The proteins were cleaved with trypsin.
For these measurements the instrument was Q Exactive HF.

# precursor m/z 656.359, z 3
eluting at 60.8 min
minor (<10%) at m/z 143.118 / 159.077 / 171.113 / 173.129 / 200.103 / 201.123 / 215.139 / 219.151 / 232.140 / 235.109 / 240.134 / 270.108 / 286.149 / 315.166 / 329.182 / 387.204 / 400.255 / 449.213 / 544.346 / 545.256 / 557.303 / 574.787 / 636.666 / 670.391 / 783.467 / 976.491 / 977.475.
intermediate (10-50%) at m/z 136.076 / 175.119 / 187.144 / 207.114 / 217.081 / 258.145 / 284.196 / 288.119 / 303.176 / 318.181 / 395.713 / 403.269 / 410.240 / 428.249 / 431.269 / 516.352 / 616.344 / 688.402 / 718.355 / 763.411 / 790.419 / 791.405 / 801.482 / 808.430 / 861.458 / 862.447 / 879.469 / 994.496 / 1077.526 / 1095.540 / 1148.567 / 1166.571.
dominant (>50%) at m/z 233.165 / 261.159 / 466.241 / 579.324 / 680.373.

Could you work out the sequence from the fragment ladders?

The precursor has m/z 656.359 and charge 3+, which gives a neutral mass of 1966.055 Da.

y ladder (C-terminus first), start = water + proton (19.018):
y1 175.119: +156.101 = R
y2 303.176: +128.057 = Q
y3 466.241: +163.065 = Y
y4 579.324: +113.083 = L/I
y5 680.373: +101.049 = T
y6 808.430: +128.057 = Q
y7 879.469: +71.039 = A
y8 994.496: +115.027 = D
y9 1095.540: +101.044 = T
y10 1166.571: +71.031 = A
Beyond the last y ion, up to the whole peptide (MH+): 800.49 = an unread stretch

Series: b; read from: N-terminus; start: a proton (1.007):
b2 261.159: +260.152 = a mass that would fit F + L/I
b4 431.269: +170.110 = a mass that would fit A + V, or G + L/I
b5 544.346: +113.077 = L/I
b7 688.402: +144.056 = a mass that would fit G + S
b8 801.482: +113.080 = L/I

What the steps support is [gap 260.152][gap 170.110]L[gap 144.056]LATDAQTLYQR; they leave the rest open. Leu and Ile weigh the same, so both are written L.

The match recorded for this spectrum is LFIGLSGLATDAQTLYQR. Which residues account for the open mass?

The gap of 260.152 is LF, calculated 260.152.
The gap of 170.110 is IG, calculated 170.106.
The gap of 144.056 is SG, calculated 144.053.
Total: 1966.052 Da calculated, 1966.055 Da from the precursor.

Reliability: confident
Interpreted peaks: Imm-Y at 136.08, internal-IG-CO at 143.12, internal-IG at 171.11, internal-LS-CO at 173.13, y_1 at 175.12, internal-TL-CO at 187.14, internal-AQ at 200.10, internal-LS at 201.12, internal-TL at 215.14, internal-TD at 217.08, a_2 at 233.17, internal-GLS-H2O at 240.13, internal-GLS at 258.15, b_2 at 261.16, internal-ATD-H2O at 270.11, internal-IGL at 284.20, y_2-NH3 at 286.15, internal-ATD at 288.12, y_2 at 303.18, internal-GLSG at 315.17, internal-FIG at 318.18, internal-SGLA at 329.18, y_6-H2O++ at 395.71, a_4 at 403.27, b_4 at 431.27, y_3-NH3 at 449.21, y_3 at 466.24, a_5 at 516.35, b_5 at 544.35, y_10-H2O++ at 574.79, y_4 at 579.32, b_7-H2O at 670.39, y_5 at 680.37, b_7 at 688.40, b_8-H2O at 783.47, y_6-H2O at 790.42, y_6-NH3 at 791.41, b_8 at 801.48, y_6 at 808.43, y_7-H2O at 861.46, y_7-NH3 at 862.45, y_7 at 879.47, y_8-H2O at 976.49, y_8-NH3 at 977.48, y_8 at 994.50, y_9-H2O at 1077.53, y_9 at 1095.54, y_10-H2O at 1148.57, y_10 at 1166.57